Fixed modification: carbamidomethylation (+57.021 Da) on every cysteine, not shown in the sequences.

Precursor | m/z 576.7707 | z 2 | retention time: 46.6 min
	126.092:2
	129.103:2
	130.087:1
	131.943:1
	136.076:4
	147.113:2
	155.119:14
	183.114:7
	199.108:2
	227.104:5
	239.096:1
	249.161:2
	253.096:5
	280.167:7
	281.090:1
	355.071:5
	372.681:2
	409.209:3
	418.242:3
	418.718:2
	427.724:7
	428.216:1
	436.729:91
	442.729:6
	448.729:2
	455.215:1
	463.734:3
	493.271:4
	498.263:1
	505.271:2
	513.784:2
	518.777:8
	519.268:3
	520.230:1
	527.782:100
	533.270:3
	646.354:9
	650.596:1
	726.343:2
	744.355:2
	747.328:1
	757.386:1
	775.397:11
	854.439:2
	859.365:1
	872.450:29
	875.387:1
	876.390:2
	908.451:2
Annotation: {"y1-H2O": 129.103, "y1-NH3": 130.087, "y1": 147.113, "b2-H3PO4": 183.114, "int PE-CO": 199.108, "int PE": 227.104, "a2": 253.096, "b3-H3PO4": 280.167, "b2": 281.090, "b4-H3PO4": 409.209, "y3": 418.242, "y7-H2O++": 427.724, "y7-NH3++": 428.216, "y7++": 436.729, "int PELD": 455.215, "y8++": 493.271, "prec-H3PO4++": 527.782, "y4": 533.270, "y5": 646.354, "int PELDRD": 726.343, "y6-H2O": 757.386, "y6": 775.397, "y7-H2O": 854.439, "y7": 872.450, "b8-H3PO4": 908.451}
Top hit: S[Phospho]LPELDRDK
Posterior probability: 99%
PTMs: phosphorylation on S1 | Elemental formula: C45H78N13O20P | Calculated monoisotopic mass: 1151.5224 Da | Intensity explained: 81%

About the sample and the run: Species: Homo sapiens. Enzyme: trypsin. MS2 spectra: HCD, acquired on Q Exactive HF.